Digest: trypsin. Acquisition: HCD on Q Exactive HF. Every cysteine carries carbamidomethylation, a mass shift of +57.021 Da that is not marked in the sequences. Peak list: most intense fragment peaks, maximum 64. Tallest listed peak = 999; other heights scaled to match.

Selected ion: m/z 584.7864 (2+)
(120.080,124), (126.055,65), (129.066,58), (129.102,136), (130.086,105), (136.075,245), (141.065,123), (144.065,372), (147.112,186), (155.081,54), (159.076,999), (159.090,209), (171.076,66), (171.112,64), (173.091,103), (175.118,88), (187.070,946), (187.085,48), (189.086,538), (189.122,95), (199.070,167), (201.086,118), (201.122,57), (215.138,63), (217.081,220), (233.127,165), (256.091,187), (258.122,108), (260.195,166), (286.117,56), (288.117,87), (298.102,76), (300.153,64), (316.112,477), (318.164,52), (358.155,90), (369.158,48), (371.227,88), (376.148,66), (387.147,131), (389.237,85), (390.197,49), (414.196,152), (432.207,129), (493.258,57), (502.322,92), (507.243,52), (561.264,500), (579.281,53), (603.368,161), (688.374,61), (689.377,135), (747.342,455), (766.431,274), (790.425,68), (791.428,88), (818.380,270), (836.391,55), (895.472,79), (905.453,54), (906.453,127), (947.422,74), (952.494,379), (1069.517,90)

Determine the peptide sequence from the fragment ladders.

The precursor ion (m/z 584.7864, charge 2+) has a neutral mass of 1167.558 Da.

The y series is read from the C-terminus and starts from water plus a proton (19.018):
y1 147.112: +128.094 = K
y2 260.195: +113.083 = L/I
y3 389.237: +129.042 = E
y4 502.322: +113.085 = L/I
y5 603.368: +101.046 = T
y6 766.431: +163.063 = Y
y7 895.472: +129.041 = E
y8 952.494: +57.022 = G
Whole peptide (MH+) minus the last y ion: 216.07 = perhaps D + T, or E + S (order unknown)

That gives [216.07 Da]GEYTLELK; these steps do not settle the rest. L is written for L/I.

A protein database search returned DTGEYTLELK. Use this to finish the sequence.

DT weighs 216.075, for the gap of 216.07.
Its calculated mass is 1167.566 Da, and the precursor gives 1167.558.

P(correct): 99%
Fragment assignments:
| m/z | ion |
|---|---|
| 147.11 | y1 +K |
| 260.20 | y2 +L |
| 389.24 | y3 +E |
| 502.32 | y4 +L |
| 603.37 | y5 +T |
| 766.43 | y6 +Y |
| 895.47 | y7 +E |
| 952.49 | y8 +G |
| 217.08 | b2 +DT |
| 129.10 | y1-H2O |
| 130.09 | y1-NH3 |
| 371.23 | y3-H2O |
| 199.07 | b2-H2O |
| 256.09 | b3-H2O |
| 189.09 | a2 |
| 288.12 | internal-TGE |
| 507.24 | internal-EYTL |
| 136.08 | Imm-Y |